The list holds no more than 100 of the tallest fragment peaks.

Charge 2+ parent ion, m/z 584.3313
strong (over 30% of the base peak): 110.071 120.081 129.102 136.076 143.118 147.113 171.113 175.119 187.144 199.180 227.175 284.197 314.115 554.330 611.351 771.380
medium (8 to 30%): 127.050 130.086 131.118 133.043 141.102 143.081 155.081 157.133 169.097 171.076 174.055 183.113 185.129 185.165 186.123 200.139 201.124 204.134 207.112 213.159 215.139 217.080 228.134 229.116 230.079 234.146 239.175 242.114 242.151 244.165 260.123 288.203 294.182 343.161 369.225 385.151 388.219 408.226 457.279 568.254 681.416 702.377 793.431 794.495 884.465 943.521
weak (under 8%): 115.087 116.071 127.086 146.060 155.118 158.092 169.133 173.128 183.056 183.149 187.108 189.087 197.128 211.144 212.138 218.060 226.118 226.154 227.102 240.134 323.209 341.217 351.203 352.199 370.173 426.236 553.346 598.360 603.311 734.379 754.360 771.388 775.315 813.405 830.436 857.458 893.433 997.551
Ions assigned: 129.10 y1-H2O, 130.09 y1-NH3, 133.04 imm C(cam), 143.12 a2, 147.11 y1, 171.11 b2, 186.12 y2-H2O, 187.11 y2-NH3, 204.13 y2, 284.20 b3, 351.20 internal-PPGV, 408.23 internal-PPGVG, 457.28 y5, 554.33 y6, 611.35 y7, 754.36 y8-NH3, 771.38 y8, 884.47 y9, 997.55 y10
ID: VALLC(cam)GPPGVGK
Estimated probability: 0.99
Alternatives: none
Modified residues: carbamidomethylation on C5; Precursor mass error: -0.1 ppm; Share of listed intensity explained: 30%; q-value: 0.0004; Precursor neutral mass: 1166.648 Da; Order not fixed by the main ion series: V1-A2, P8-V10

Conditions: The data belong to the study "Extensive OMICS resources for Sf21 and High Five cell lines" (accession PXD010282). Species listed for the study: Spodoptera frugiperda and Trichoplusia ni. Protein digestion was performed with trypsin. Processing: isotope clusters collapsed and converted to charge 1; other peaks left as measured.